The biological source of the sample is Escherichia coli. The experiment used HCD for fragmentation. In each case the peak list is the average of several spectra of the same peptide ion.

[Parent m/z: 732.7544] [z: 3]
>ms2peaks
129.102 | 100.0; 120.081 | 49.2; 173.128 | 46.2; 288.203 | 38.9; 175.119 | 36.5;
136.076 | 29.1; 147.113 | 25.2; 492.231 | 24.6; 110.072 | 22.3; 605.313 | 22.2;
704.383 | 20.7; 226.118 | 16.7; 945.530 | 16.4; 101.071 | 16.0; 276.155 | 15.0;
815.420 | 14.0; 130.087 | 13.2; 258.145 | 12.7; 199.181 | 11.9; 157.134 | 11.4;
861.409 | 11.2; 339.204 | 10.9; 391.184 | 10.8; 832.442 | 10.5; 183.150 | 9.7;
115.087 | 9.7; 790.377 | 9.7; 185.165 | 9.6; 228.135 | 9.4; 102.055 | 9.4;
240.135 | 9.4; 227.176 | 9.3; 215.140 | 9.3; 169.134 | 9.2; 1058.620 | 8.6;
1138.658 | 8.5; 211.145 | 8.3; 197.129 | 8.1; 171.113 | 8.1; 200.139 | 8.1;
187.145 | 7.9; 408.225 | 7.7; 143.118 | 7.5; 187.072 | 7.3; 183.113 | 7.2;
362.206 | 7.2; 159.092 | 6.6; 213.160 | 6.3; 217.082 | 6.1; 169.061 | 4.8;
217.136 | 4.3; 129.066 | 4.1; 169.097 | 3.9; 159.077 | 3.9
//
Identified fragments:
147.113: y1
276.155: y2
391.184: y3
492.231: y4
605.313: y5
704.383: y6
832.442: y7
945.530: y8
1058.620: y9
1138.658: b10
129.102: y1-H2O
130.087: y1-NH3
258.145: y2-H2O
815.420: y7-NH3
211.145: b2-NH3
339.204: int. PQL
101.071: imm(Q)
102.055: imm(E)
Suggested sequence: VKDEKPQLSLLLQVLTDEK
Confidence: almost certain, 99%
Next best: n/a
Modifications: none | Intensity explained: 43% | Source protein: Inner membrane protein YejM (yejM, P0AD27) | Location: 563-581 | Protein's organism: Escherichia coli | Residues whose order the peaks leave open: V1-L10